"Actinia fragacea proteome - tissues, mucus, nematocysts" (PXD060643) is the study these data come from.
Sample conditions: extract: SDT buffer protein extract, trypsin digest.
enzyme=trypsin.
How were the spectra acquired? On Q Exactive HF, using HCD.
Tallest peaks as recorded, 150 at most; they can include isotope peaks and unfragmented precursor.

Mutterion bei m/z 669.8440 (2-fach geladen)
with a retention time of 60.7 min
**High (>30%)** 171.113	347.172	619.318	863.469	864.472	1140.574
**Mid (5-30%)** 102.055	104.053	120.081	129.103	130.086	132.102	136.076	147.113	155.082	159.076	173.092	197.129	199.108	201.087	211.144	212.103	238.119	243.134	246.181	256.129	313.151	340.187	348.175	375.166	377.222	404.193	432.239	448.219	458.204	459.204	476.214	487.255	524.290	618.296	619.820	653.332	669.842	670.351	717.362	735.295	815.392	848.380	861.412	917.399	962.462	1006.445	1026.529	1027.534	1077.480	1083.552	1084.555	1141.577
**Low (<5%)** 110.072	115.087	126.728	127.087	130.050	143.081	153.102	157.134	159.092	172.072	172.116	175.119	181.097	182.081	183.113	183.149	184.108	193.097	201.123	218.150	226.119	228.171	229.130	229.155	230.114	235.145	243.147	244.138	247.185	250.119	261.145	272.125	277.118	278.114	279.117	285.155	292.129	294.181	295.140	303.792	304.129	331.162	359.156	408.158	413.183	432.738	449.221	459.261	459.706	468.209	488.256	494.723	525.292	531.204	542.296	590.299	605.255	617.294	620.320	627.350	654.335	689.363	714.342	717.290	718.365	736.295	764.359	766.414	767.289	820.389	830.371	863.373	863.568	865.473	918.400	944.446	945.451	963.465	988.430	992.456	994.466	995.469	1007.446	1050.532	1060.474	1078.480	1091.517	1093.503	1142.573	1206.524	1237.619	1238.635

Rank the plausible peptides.
TPGGYPLEFMVK
Probability: 0.99

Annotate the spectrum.
y1 (147.113), y2 (246.181), y3 (377.222), y4 (524.290), y5 (653.332), y6 (766.414), y7 (863.469), y7^2 (432.239), y8 (1026.529), y9 (1083.552), y10 (1140.574), y11 (1237.619), y11^2 (619.318), b2 (199.108), b3 (256.129), b4 (313.151), b5 (476.214), b8 (815.392), b9 (962.462), b10 (1093.503), y1-H2O (129.103), y1-NH3 (130.086), y2-H2O (228.171), y2-NH3 (229.155), b2-H2O (181.097), b3-H2O (238.119), b4-H2O (295.140), b5-H2O (458.204), b9-H2O (944.446), a2 (171.113), a4 (285.155), a5 (448.219), parent^2 (669.842), int PG-CO (127.087), int PG (155.082), int PL-CO (183.149), int PL (211.144), int PGG (212.103), int LE (243.134), int EF (277.118), int GGY (278.114), int FM (279.117), int PLE (340.187), int PGGY (375.166), int EFM (408.158), int PLEF (487.255), int PLEFM (618.296), int PLEFMV (717.362), imm. E (102.055), imm. M (104.053), imm. F (120.081), imm. Y (136.076), a2+i (172.116), int LE+i (244.138), y2+i (247.185), y7^2+i (432.738), a5+i (449.221), b5-H2O+i (459.204), int PLEF+i (488.256), y4+i (525.292), y11^2+i (619.820), y11^2+2i (620.320), y5+i (654.335), int PLEFMV+i (718.365), y7+i (864.472), y7+2i (865.473), b9-H2O+i (945.451), b9+i (963.465), y8+i (1027.534), y9+i (1084.555), y10+i (1141.577), y10+2i (1142.573)

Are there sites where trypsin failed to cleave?
Zero missed sites.

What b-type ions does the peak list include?
b2, b3, b4, b5, b8, b9 and b10.